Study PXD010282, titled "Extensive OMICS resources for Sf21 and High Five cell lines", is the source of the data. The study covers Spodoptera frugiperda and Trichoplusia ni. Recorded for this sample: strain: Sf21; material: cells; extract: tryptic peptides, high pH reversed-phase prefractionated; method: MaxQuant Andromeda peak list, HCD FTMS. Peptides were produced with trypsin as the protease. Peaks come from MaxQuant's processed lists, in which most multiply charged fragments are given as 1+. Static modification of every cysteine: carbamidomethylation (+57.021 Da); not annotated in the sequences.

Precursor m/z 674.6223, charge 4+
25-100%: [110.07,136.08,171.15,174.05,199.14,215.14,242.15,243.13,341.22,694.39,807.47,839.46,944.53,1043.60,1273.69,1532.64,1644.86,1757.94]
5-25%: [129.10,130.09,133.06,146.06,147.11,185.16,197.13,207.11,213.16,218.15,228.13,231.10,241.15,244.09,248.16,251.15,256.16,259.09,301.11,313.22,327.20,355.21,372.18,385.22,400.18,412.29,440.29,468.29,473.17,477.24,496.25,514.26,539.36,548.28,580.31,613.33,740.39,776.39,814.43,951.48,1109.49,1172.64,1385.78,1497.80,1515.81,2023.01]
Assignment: VVGALVDQGVLEELTEVHLPELHAK (very high)
Mods: none
Chemical formula: C121H199N31O38
Explained intensity: 73%
Bonds covered: 19 of 24
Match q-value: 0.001
Precursor neutral mass: 2694.460 Da
Residues the ladder does not order: D7-G9, E13-L14, P20-E21
Peak assignments:
| m/z | ion |
|---|---|
| 110.07 | imm H |
| 129.10 | y1-18 |
| 130.09 | y1-17 |
| 147.11 | y1 |
| 171.15 | a2 |
| 185.16 | int(LV-28) |
| 197.13 | int(LT-18) |
| 199.14 | b2 |
| 213.16 | int(LV) |
| 215.14 | int(LT) |
| 218.15 | y2 |
| 228.13 | int(VGA) |
| 231.10 | int(TE) |
| 242.15 | int(GAL) |
| 243.13 | int(LE) |
| 244.09 | int(DQ) |
| 251.15 | int(HL) |
| 256.16 | b3 |
| 259.09 | int(EE) |
| 301.11 | int(DQG) |
| 327.20 | b4 |
| 341.22 | int(VGAL) |
| 355.21 | y3 |
| 372.18 | int(LEE) |
| 400.18 | int(VDQG) |
| 412.29 | a5 |
| 440.29 | b5 |
| 468.29 | y4 |
| 477.24 | int(HLPE) |
| 539.36 | b6 |
| 548.28 | int(PELHA) |
| 580.31 | y5-17 |
| 694.39 | y6 |
| 807.47 | y7 |
| 839.46 | b9 |
| 944.53 | y8 |
| 1043.60 | y9 |
| 1172.64 | y10 |
| 1273.69 | y11 |
| 1497.80 | y13-18 |
| 1515.81 | y13 |
| 1644.86 | y14 |
| 1757.94 | y15 |